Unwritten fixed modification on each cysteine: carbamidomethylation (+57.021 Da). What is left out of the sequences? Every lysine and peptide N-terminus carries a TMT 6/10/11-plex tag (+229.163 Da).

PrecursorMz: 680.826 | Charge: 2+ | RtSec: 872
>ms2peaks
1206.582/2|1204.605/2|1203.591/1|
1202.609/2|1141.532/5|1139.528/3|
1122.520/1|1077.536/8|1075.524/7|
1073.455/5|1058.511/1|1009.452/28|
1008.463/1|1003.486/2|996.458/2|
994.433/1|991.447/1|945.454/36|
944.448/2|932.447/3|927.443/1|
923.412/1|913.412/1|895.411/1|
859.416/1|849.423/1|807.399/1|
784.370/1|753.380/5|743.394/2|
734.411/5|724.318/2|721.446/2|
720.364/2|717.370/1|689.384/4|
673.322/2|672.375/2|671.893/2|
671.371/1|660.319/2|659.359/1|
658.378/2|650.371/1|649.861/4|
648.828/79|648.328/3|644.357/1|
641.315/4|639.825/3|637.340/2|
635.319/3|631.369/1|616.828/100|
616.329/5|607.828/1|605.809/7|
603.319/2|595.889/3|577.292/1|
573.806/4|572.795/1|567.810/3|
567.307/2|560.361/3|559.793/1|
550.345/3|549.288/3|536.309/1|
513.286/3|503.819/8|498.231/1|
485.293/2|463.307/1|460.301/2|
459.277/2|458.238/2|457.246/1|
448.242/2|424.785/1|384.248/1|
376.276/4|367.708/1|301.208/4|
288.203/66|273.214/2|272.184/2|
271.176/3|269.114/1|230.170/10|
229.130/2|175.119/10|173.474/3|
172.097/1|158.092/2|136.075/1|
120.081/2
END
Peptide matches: {"AM(+15.99)EM(+15.99)FSDLR": "99%"}
Mods: oxidation on M2 and oxidation on M4
Elemental formula: C54[13C]4H94N13[15N]O19S2
Explained intensity: 42%
Protein match: Intraflagellar transport protein 122 homolog (IFT122, H9CTG6)
Location: 662-670
Species: Chlamydomonas reinhardtii
Measured neutral mass: 1359.637 Da
Order not fixed by the main ion series: F5-D7
Assigned peaks: y1 (175.119), y2 (288.203), y5 (637.340), y6 (784.370), y7 (913.412), b1 (301.208), b2 (448.242), b3 (577.292), b4 (724.318), b7 (1073.455), y1-NH3 (158.092), y2-NH3 (271.176), y7-H2O (895.411), b2-CH4SO (384.248), b3-CH4SO (513.286), b5-CH4SO (807.399), b7-CH4SO (1009.452), a1 (273.214), a3 (549.288), prec-CH4SO++ (648.828), immonium F (120.081), tag ion (230.170)

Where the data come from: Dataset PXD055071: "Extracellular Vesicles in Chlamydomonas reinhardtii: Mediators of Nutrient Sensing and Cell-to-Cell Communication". The sample comes from Chlamydomonas reinhardtii. Proteolysis was carried out with trypsin. Acquired on Orbitrap Fusion with HCD.